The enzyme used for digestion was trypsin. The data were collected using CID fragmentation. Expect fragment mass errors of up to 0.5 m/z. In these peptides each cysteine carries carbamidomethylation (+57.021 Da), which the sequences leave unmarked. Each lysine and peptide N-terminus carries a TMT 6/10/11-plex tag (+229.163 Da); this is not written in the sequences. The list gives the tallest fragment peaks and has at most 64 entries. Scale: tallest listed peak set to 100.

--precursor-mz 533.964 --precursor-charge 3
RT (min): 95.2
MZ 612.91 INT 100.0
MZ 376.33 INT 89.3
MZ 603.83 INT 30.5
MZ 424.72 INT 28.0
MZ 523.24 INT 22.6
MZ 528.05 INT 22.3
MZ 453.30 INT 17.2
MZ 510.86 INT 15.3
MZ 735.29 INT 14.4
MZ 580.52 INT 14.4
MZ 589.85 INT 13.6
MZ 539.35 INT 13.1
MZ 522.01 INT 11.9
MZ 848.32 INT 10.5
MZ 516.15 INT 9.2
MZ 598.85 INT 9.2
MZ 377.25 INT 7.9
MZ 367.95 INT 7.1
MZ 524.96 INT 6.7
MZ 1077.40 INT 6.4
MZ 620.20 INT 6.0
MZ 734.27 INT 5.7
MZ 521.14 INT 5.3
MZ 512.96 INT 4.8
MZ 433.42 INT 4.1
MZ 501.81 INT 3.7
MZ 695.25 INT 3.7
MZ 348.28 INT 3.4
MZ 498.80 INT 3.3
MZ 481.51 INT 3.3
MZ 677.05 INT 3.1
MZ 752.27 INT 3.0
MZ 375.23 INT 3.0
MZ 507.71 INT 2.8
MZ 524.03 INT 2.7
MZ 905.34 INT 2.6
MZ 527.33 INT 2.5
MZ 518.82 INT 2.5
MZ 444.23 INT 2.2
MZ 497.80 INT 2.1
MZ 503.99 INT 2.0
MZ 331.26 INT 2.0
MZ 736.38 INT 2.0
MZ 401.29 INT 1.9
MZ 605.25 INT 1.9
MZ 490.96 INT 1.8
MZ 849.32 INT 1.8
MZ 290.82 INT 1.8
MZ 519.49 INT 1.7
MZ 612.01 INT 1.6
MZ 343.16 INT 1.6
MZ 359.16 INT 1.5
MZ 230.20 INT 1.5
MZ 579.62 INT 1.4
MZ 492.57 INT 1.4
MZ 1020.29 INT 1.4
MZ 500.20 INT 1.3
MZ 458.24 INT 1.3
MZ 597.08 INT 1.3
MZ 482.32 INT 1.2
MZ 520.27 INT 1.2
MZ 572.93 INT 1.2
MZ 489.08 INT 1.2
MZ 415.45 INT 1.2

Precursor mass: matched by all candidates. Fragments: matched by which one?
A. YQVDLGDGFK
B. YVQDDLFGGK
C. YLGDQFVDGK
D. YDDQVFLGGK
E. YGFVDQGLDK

A, namely YQVDLGDGFK.

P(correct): 99%
Fragment ions: b9^2 at 612.91 | y1 or y5^2 at 376.33 | b9-18^2 at 603.83 | y2 at 523.24 | parent-18^3 at 528.05 | b6^2 at 453.30 | b7^2 at 510.86 | b4 at 735.29 | b8^2 at 539.35 | b5 at 848.32 | b8 at 1077.40 | b3 at 620.20 | y5-18 at 734.27 | b2 at 521.14 | y6^2 at 433.42 | b7-18^2 at 501.81 | y4 at 695.25 | y4^2 at 348.28 | y5 at 752.27 | b6 at 905.34 | b6-18^2 at 444.23 | b4 iso1 at 736.38 | b5 iso1 at 849.32